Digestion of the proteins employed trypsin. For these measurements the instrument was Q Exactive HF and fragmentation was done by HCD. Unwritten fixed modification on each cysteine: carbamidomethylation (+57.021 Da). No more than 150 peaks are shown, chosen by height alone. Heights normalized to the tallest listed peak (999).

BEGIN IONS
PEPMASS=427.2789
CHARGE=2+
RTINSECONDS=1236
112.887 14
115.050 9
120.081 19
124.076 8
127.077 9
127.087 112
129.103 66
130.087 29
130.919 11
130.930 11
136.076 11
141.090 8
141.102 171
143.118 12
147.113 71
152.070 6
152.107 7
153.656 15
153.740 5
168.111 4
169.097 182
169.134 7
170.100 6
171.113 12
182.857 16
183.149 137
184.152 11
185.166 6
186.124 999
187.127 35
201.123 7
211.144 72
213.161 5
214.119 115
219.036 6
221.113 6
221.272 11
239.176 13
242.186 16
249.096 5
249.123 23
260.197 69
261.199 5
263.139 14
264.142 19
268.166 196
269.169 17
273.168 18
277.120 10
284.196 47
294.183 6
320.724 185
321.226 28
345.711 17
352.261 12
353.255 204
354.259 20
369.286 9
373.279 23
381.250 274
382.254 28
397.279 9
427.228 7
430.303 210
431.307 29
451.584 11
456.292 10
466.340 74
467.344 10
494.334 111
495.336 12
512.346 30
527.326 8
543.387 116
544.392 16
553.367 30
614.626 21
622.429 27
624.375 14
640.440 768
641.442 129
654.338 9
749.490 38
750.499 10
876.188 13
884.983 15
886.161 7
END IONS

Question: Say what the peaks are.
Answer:
m/z 147.113: y1 +K
m/z 260.197: y2 +L
m/z 373.279: y3 +L
m/z 430.303: y4 +G
m/z 543.387: y5 +I
m/z 640.440: y6 +P
m/z 320.724: y6^2
m/z 214.119: b2 +NV
m/z 129.103: y1-H2O
m/z 130.087: y1-NH3
m/z 242.186: y2-H2O
m/z 186.124: a2
m/z 143.118: internal IG-CO
m/z 171.113: internal IG
m/z 183.149: internal PI-CO
m/z 211.144: internal PI
m/z 268.166: internal PIG
m/z 284.196: internal IGL
m/z 381.250: internal PIGL
m/z 397.279: internal IGLL
m/z 494.334: internal PIGLL
m/z 184.152: internal PI-CO M+1
m/z 187.127: a2 M+1
m/z 261.199: y2 M+1
m/z 269.169: internal PIG M+1
m/z 321.226: y6^2 M+1
m/z 382.254: internal PIGL M+1
m/z 431.307: y4 M+1
m/z 495.336: internal PIGLL M+1
m/z 544.392: y5 M+1
m/z 641.442: y6 M+1

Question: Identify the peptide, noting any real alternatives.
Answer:
#1 NVPIGLLK - confident

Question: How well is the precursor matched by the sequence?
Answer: The deviation from the calculated m/z of 427.2789 is 0.0 ppm.

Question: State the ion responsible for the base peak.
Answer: That peak, m/z 186.124, is a2: the first 2 residues (NV), charge 1+, minus CO.